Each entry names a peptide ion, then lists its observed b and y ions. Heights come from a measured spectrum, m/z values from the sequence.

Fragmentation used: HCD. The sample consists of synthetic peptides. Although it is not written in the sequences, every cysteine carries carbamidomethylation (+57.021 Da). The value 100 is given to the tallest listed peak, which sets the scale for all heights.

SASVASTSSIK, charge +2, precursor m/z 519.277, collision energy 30
147.113 = 23 "y1", 159.076 = 47 "b2", 246.108 = 26 "b3", 345.177 = 5 "b4", 434.261 = 4 "y4", 535.309 = 6 "y5", 622.341 = 41 "y6", 693.378 = 100 "y7", 792.446 = 20 "y8", 879.478 = 51 "y9"

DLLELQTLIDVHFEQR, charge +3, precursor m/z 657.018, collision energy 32
175.119 = 32 "y1", 229.118 = 100 "b2", 303.178 = 24 "y2", 342.202 = 29 "b3", 465.725 = 15 "y7^2", 471.245 = 26 "b4", 522.267 = 18 "y8^2", 579.289 = 34 "y4", 629.333 = 61 "y10^2", 716.347 = 57 "y5",
749.904 = 25 "y12^2", 814.426 = 31 "y13^2", 815.416 = 49 "y6", 870.968 = 19 "y14^2", 930.443 = 56 "y7", 1043.527 = 47 "y8", 1156.611 = 16 "y9", 1257.659 = 27 "y10"

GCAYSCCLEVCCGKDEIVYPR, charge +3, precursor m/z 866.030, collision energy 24
218.059 = 26 "b2", 272.172 = 8 "y2", 289.096 = 46 "b3", 435.235 = 8 "y3", 452.160 = 9 "b4", 534.303 = 3 "y4", 539.192 = 3 "b5", 618.806 = 4 "y10^2", 647.388 = 4 "y5", 698.821 = 14 "y11^2",
748.355 = 11 "y12^2", 812.877 = 13 "y13^2", 869.419 = 15 "y14^2", 891.457 = 7 "y7", 949.434 = 25 "y15^2", 1029.449 = 42 "y16^2", 1072.965 = 100 "y17^2", 1076.573 = 3 "y9", 1154.497 = 72 "y18^2", 1190.016 = 50 "y19^2",
1236.604 = 2 "y10", 1396.635 = 7 "y11"